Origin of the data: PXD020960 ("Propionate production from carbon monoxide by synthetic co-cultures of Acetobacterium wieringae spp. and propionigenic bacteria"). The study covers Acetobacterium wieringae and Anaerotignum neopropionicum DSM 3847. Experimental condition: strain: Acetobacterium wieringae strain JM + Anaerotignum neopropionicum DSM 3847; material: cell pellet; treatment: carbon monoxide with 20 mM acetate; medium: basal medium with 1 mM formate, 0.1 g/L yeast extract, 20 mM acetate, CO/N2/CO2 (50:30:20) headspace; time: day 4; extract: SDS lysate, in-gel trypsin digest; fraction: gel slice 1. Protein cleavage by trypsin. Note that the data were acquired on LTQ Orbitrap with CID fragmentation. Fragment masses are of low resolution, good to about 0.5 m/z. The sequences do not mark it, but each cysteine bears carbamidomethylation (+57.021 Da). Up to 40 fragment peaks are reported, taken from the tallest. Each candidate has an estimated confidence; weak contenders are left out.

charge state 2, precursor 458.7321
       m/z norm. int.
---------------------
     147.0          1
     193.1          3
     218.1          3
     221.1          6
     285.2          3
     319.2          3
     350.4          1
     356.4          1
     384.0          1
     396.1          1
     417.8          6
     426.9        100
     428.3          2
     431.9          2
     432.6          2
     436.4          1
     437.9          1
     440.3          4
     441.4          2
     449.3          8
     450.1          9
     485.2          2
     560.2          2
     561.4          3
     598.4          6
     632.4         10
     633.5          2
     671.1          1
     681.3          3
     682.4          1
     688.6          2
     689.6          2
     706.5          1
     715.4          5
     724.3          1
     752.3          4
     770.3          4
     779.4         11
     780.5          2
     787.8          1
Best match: HM(ox)EAITAK - 99%
Formula: C38H65N11O13S; Calculated mass: 915.4484 Da; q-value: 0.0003; Measured neutral mass: 915.450 Da; Residues the ladder does not order: E3-I5
Explained peaks: 218.1 is y2, 285.2 is b2, 319.2 is y3, 450.1 is p-H2O²⁺, 598.4 is b5, 632.4 is y6, 633.5 is y6 M+1, 681.3 is b6-H2O, 682.4 is b6-H2O M+1, 752.3 is b7-H2O, 770.3 is b7, 779.4 is y7, 780.5 is y7 M+1